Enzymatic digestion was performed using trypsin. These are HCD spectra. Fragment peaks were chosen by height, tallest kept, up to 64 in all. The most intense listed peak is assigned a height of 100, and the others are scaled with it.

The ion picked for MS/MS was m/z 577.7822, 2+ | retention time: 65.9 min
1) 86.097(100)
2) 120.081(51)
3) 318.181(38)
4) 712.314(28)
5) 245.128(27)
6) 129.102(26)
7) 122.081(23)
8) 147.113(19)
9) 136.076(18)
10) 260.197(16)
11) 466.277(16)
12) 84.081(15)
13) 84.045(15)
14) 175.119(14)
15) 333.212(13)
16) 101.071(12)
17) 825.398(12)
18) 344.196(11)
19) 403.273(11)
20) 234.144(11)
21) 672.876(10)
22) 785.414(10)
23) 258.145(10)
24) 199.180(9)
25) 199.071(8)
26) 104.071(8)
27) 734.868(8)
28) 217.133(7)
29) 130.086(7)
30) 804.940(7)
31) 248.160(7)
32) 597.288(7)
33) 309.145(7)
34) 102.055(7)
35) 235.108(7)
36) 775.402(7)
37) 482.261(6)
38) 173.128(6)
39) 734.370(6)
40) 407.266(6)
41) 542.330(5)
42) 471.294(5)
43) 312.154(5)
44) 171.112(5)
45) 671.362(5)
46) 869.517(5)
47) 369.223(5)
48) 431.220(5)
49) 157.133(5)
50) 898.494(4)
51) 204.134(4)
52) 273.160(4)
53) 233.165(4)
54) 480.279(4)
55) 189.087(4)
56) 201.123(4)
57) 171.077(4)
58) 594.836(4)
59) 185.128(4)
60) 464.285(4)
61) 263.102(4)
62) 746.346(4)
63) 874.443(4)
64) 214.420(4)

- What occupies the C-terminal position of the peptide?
  K = lysine.

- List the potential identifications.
  ESLIDDSFTK
Match confidence: very high, 99%

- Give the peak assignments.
  147.113 is y1 | 248.160 is y2 | 482.261 is y4 | 597.288 is y5 | 712.314 is y6 | 825.398 is y7 | 129.102 is y1-H2O | 130.086 is y1-NH3 | 199.071 is b2-H2O | 312.154 is b3-H2O | 102.055 is a1 | 189.087 is a2 | 84.045 is imm E-H2O | 84.081 is imm K-NH3 | 86.097 is imm L/I | 120.081 is imm F

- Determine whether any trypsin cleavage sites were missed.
  Zero missed sites.